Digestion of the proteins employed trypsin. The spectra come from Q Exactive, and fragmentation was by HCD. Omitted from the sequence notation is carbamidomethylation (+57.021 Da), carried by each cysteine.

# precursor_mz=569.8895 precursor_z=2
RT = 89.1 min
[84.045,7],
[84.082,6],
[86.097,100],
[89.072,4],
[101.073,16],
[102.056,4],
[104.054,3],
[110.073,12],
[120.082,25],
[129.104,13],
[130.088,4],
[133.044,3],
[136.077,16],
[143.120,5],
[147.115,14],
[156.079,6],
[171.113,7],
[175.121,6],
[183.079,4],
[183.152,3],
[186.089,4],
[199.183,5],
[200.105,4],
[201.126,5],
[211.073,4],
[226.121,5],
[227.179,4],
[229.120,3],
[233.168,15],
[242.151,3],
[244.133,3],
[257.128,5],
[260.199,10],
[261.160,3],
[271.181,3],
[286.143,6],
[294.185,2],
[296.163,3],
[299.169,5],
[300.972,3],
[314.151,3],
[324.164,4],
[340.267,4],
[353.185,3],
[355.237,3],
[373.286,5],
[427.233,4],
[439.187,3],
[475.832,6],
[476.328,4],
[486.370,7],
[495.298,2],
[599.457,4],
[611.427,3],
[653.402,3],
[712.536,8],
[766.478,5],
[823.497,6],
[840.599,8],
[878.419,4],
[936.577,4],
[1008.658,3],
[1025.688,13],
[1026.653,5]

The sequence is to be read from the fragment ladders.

At charge 2+, a precursor m/z of 569.8895 gives a neutral mass of 1137.764 Da.

y series, reading in from the C-terminus, initial value water plus a proton (19.018):
y1 147.115: +128.097 = K
y2 260.199: +113.084 = L/I
y3 373.286: +113.087 = L/I
y4 486.370: +113.084 = L/I
y5 599.457: +113.087 = L/I
y6 712.536: +113.079 = L/I
y7 840.599: +128.063 = Q
y9 1025.688: +185.089 = perhaps A + N, or G + Q (order unknown)
Subtract the last y ion from the whole peptide (MH+): 113.08 = L/I

b series, reading in from the N-terminus, initial value a proton (1.007):
b2 171.113: +170.106 = perhaps A + V, or G + L/I (order unknown)
b3 299.169: +128.056 = Q
b4 427.233: +128.064 = Q
b6 653.402: +226.169 = maybe L/I + L/I
b7 766.478: +113.076 = L/I
The gap from the last b ion to the whole peptide (MH+, less water) is 354.28, which corresponds to an unresolved gap

From b 171.113, y 1025.688 and the neutral mass: 57.02 = G

The spectrum matches IGQQLILIIK, whose calculated mass is 1137.749 Da. Caveat: nothing in these steps tells L from I.

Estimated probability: 99%
Labelled peaks: 84.045 = immonium Q-NH3, 84.082 = immonium K-NH3, 86.097 = immonium L/I, 101.073 = immonium Q, 129.104 = y1-H2O, 130.088 = y1-NH3, 143.120 = a2, 147.115 = y1, 171.113 = b2, 186.089 = GQ internal, 199.183 = LI-CO internal, 227.179 = LI internal, 242.151 = QL internal, 257.128 = QQ internal, 260.199 = y2, 271.181 = a3, 299.169 = b3, 355.237 = QLI internal, 373.286 = y3, 427.233 = b4, 476.328 = y8-NH3^2, 486.370 = y4, 599.457 = y5, 653.402 = b6, 712.536 = y6, 766.478 = b7, 840.599 = y7, 1008.658 = y9-NH3, 1025.688 = y9